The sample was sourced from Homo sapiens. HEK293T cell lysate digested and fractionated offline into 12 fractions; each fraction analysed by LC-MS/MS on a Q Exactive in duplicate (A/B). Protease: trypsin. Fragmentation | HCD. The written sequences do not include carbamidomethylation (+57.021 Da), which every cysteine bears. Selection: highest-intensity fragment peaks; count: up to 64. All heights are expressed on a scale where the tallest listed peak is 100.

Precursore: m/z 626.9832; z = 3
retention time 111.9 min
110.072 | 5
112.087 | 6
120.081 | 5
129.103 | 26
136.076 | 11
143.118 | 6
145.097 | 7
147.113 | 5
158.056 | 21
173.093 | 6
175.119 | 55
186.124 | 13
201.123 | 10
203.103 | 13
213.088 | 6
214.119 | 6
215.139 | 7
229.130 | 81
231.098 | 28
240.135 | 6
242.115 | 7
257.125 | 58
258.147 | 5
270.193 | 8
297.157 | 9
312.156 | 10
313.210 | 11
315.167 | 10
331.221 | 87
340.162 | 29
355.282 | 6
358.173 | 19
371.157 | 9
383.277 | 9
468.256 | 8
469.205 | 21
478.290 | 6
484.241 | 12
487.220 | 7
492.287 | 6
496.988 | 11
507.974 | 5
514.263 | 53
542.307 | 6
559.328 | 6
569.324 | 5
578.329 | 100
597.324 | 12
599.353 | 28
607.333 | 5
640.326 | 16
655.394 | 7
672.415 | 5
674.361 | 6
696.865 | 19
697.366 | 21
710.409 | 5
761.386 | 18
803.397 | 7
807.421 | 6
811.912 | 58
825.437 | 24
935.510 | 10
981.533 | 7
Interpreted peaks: y1+ +R = 175.119, y2+ +R = 331.221, y3+ +F = 478.290, y4+ +E = 607.333, y7+ +KAE = 935.510, y7++ = 468.256, y11++ = 640.326, y12++ +I = 696.865, y13++ +E = 761.386, y14++ +T = 811.912, b2+ +(+43.01)-GG = 158.056, b3+ +V = 257.125, b4+ +T = 358.173, b5+ +E = 487.220, y2-H2O+ = 313.210, y14-NH3++ = 803.397, b4-H2O+ = 340.162, b5-H2O+ = 469.205, a3+ = 229.130, internal-VT = 201.123, internal-TE-CO = 203.103, internal-TE-H2O = 213.088, internal-TE = 231.098, internal-GVT-H2O = 240.135, internal-GVT = 258.147, internal-ADK = 315.167, immonium R-NH3 = 112.087, immonium F = 120.081, y12++ 13C = 697.366
Ranking:
1. (+43.01)-GGVTEISAADKAEEFRR, 99%
Modifications: carbamylation on the N-terminus; Formula: C78H127N25O29; Precursor error: +2.5 ppm; Intensity explained: 59%; Bond coverage: 10 of 16; Protein match: Xaa-Pro aminopeptidase 1 (XPNPEP1, Q9NQW7); Position in protein: 355-371; Order not shown by the fragments: G1-G2, S7-D10, K11-E13